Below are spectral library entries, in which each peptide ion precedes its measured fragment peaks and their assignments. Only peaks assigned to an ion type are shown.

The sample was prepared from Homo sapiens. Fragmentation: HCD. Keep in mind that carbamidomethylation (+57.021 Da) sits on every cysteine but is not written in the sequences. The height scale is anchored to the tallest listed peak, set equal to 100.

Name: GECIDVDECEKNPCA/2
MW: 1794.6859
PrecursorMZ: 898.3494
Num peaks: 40
133.043 64 immonium C(cam)
159.076 7 a2
187.072 21 b2
215.102 7 int(DV)
230.096 14 int(PC-CO)
232.075 5 y2-H2O
240.135 11 int(EK-H2O)
245.076 9 int(DE)
246.128 34 int(CI-CO)
250.086 27 y2
258.091 24 int(PC)
258.144 5 int(EK)
274.122 14 int(CI)
290.081 18 int(EC)
319.107 11 a3
329.091 10 b3-H2O
347.102 100 b3
347.139 97 y3
389.149 33 int(CID)
400.163 5 int(CEK-H2O)
405.108 10 int(DEC)
418.175 10 int(CEK)
461.182 12 y4
532.220 11 int(CEKN)
534.148 8 int(DECE)
547.219 5 a5
557.202 8 b5-H2O
575.212 9 b5
589.275 10 y5
674.279 6 b6
718.319 6 y6
878.351 7 y7
1105.389 5 y9-NH3
1122.417 10 y9
1221.480 5 y10
1319.488 5 y11-NH3
1336.520 9 y11
1431.553 5 b12-H2O
1432.549 7 b12-NH3
1449.555 14 b12
Probability: 99%